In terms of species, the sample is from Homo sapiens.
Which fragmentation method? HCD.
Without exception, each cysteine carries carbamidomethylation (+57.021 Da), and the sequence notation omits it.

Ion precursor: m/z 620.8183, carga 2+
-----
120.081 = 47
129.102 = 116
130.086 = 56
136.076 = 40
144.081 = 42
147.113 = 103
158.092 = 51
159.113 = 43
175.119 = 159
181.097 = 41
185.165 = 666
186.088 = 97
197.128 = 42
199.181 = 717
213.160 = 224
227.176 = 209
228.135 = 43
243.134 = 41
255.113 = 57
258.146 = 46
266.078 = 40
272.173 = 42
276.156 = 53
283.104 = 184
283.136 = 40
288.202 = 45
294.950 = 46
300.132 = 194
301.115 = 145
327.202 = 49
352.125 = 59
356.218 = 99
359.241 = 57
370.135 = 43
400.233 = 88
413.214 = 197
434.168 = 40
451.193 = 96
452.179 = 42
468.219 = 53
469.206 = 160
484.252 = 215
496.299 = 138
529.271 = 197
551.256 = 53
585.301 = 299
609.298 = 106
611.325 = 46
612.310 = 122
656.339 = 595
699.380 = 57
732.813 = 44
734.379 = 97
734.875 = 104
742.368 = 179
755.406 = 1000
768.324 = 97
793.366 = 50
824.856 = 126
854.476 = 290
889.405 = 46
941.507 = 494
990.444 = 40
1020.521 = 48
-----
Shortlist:
1) NGQSVVATAHEK (prob. 99%)
Modified residues: none
Explained intensity: 48%
Protein: Amyloid-beta A4 precursor protein-binding family A member 2 (APBA2, Q99767)
Species: Homo sapiens
Order not shown by the fragments: N1-Q3
Ion assignments: y1 147.113 | y2 276.156 | y3 413.214 | y4 484.252 | y7 755.406 | y8 854.476 | y9 941.507 | b3 300.132 | b6 585.301 | b7 656.339 | y1-H2O 129.102 | y1-NH3 130.086 | y2-H2O 258.146 | b3-NH3 283.104 | b4-NH3 370.135 | b5-H2O 468.219 | b5-NH3 469.206 | precursor-NH3 2+ 612.310 | internal-GQ-CO 158.092 | internal-GQ 186.088